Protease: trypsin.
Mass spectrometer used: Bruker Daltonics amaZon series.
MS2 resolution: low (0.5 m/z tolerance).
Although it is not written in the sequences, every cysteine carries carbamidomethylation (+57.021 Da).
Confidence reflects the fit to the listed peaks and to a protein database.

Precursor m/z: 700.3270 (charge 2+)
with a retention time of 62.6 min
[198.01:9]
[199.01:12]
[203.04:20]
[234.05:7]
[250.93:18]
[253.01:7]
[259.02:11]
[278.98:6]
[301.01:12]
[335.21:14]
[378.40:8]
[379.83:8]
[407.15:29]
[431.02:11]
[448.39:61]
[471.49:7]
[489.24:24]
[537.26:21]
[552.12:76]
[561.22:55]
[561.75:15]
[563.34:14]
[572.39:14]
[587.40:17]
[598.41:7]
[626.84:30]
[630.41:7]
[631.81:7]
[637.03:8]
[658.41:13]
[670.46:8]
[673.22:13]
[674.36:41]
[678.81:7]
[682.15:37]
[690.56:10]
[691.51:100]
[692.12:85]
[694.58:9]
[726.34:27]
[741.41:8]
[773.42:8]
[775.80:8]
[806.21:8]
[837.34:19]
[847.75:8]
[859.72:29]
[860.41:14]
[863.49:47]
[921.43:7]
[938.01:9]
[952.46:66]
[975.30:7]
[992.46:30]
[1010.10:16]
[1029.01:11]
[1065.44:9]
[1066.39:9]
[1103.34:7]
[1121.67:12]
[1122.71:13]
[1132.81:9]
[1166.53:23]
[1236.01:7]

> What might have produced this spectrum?
1) FMEEHYDLTSK (99%)

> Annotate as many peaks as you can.
y2 at 234.05 | y3 at 335.21 | y4 at 448.39 | b4 at 537.26 | y9²⁺ at 561.22 | y5 at 563.34 | y10²⁺ at 626.84 | b5 at 674.36 | prec-H2O²⁺ at 691.51 | y6 at 726.34 | b6 at 837.34 | y7 at 863.49 | b7 at 952.46 | y8 at 992.46 | b8 at 1065.44 | y9 at 1121.67 | b9 at 1166.53